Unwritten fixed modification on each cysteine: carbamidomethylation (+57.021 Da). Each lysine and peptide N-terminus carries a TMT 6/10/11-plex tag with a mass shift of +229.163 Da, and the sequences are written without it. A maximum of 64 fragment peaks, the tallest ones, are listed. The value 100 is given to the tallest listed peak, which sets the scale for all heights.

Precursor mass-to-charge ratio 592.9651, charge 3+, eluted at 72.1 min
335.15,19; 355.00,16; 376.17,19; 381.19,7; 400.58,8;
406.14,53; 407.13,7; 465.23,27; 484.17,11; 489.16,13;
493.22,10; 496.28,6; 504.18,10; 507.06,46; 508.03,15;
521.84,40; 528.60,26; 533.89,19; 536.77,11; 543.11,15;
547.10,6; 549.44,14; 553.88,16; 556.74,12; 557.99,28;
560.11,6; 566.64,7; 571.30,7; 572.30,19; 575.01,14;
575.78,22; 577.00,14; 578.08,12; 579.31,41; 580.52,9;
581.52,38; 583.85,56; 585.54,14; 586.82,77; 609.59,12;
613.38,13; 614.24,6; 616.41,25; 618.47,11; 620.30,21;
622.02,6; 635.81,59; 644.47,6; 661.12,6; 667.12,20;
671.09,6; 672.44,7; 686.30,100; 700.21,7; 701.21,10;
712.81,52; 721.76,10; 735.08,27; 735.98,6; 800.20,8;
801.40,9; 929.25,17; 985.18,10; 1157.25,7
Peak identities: 335.15 (y2 +CR) | 406.14 (y3 +A) | 507.06 (y4 +T) | 620.30 (y5 +L) | 735.08 (y6 +D) | 553.88 (y9²⁺ +EEL) | 557.99 (b3 +CPA) | 671.09 (b4 +L) | 800.20 (b5 +E) | 929.25 (b6 +E) | 465.23 (b6²⁺) | 521.84 (b7²⁺ +L) | 1157.25 (b8 +D) | 579.31 (b8²⁺) | 635.81 (b9²⁺ +L) | 686.30 (b10²⁺ +T) | 721.76 (b11²⁺ +A) | 712.81 (b11-H2O²⁺) | 489.16 (y8²⁺ or y4-H2O) | 586.82 (precursor-H2O³⁺) | 407.13 (y3 M+1) | 508.03 (y4 M+1) | 735.98 (y6 M+1)
Matches:
1. CPALEELDLTACR - secure, 99%
Theoretical neutral mass: 1775.8749 Da
Precursor error: -0.8 ppm
Matched intensity: 56%
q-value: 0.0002
Protein: F-box/LRR-repeat protein 15 (Fbxl15, Q91W61)
Neutral mass: 1775.873 Da
Stretches of unproven order: C1-A3, C12-R13

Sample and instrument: The sample is from Mus musculus. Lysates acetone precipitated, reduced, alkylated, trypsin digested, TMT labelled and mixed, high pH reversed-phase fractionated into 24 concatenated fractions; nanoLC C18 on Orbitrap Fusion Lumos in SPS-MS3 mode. Proteins were subjected to digestion with trypsin. Precursor fragmentation: CID. Fragments were measured at unit resolution, so match them within 0.5 m/z.